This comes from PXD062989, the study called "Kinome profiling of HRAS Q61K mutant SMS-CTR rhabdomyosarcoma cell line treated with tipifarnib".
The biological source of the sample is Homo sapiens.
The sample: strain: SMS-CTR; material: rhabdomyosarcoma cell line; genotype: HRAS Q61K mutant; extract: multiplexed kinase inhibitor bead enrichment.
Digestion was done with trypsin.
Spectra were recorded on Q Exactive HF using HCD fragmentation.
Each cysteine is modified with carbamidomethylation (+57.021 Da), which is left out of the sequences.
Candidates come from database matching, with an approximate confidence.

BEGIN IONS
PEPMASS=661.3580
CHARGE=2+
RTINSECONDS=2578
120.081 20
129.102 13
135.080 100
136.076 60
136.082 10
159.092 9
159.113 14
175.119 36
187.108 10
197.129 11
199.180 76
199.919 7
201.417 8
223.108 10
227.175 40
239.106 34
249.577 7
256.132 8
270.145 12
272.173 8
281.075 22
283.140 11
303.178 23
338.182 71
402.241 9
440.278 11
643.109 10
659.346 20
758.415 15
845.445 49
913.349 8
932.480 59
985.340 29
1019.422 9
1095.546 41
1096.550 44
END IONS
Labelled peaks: 136.08 -> immonium Y, 159.11 -> internal SV-28, 175.12 -> y1, 187.11 -> internal SV, 199.18 -> a2, 227.18 -> b2, 303.18 -> y2, 659.35 -> y5, 758.42 -> y6, 845.45 -> y7, 932.48 -> y8, 1095.55 -> y9, 1096.55 -> y9 M+1
Shortlist:
#1 LLYSSVENIQR: high
Modified residues: none | Chemical formula: C58H96N16O19 | Precursor mass error: -1.8 ppm | Bond coverage: 7 of 10 | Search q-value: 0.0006 | Protein's organism: Homo sapiens | Order not fixed by the main ion series: E7-I9